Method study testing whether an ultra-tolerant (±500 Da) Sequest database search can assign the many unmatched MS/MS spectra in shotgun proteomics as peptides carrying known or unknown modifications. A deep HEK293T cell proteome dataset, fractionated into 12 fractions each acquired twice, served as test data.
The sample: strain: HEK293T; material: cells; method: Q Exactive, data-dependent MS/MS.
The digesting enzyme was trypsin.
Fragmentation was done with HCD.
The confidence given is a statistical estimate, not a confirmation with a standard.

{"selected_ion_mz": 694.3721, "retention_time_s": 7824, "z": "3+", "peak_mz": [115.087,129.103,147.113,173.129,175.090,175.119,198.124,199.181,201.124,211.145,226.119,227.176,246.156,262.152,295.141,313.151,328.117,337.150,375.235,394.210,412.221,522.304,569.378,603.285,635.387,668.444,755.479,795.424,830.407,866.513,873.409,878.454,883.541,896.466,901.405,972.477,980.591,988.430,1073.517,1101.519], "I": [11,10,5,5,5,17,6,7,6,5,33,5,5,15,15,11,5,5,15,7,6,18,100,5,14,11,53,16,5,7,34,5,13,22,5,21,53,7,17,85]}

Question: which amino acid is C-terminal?
Arginine, symbol R.

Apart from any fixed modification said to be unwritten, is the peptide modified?
No modification to report.

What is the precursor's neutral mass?
It comes to 2080.094 Da, via (m/z − 1.00728) × 3.

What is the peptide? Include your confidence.
1. LSNGRTEDVEPQSVPLLAR (confidence 99%)

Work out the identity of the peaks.
mz,ion
175.119,y1
246.156,y2
569.378,y5
668.444,y6
755.479,y7
883.541,y8
980.591,y9
201.124,b2
873.409,b8
972.477,b9
1101.519,b10
866.513,y8-NH3
173.129,a2
198.124,int PQ-CO
199.181,int LL-CO
211.145,int PL
226.119,int PQ
227.176,int LL
295.141,int PQS-H2O
313.151,int PQS
412.221,int PQSV

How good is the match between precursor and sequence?
Theory gives m/z 694.3710; the error is then +1.5 ppm.

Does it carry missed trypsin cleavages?
Missed cleavages: 1; C-terminal to R5.

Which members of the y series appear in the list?
y1, y2, y5, y6, y7, y8 and y9.

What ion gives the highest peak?
m/z 569.378, ion y5, the last 5 residues (PLLAR), charge 1+.